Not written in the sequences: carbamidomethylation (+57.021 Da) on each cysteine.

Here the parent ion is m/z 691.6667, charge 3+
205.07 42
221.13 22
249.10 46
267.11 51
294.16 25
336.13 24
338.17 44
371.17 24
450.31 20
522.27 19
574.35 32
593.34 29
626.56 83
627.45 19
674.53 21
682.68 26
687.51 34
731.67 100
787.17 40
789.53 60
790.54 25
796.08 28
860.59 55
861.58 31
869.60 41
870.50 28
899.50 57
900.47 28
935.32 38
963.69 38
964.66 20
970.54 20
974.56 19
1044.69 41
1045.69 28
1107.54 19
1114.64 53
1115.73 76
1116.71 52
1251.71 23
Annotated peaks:
* 574.35 = y5
* 687.51 = y6 +I
* 899.50 = y8 +PD
* 450.31 = y8++
* 970.54 = y9 +A
* 1114.64 = y11 +GS
* 1251.71 = y12 +H
* 626.56 = y12++
* 682.68 = y13++ +I
* 731.67 = y14++ +P
* 796.08 = y15++ +E
* 869.60 = y16++ +F
* 935.32 = y17++ +M
* 963.69 = y18++ +G
* 205.07 = b2 +FG
* 336.13 = b3 +M
* 371.17 = y3-H2O
* 900.47 = y8 isotope
Call: FGMFEPIHGSAPDIANQNK (99%)
Mods: none; Precursor error: -0.1 ppm; Intensity explained: 48%; Observed mass: 2071.978 Da

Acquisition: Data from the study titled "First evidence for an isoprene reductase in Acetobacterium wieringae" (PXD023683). Cleavage enzyme: trypsin. The mass spectrometer used was Orbitrap Fusion Lumos, with HCD as the fragmentation method. MS2 resolution: low (0.5 m/z tolerance).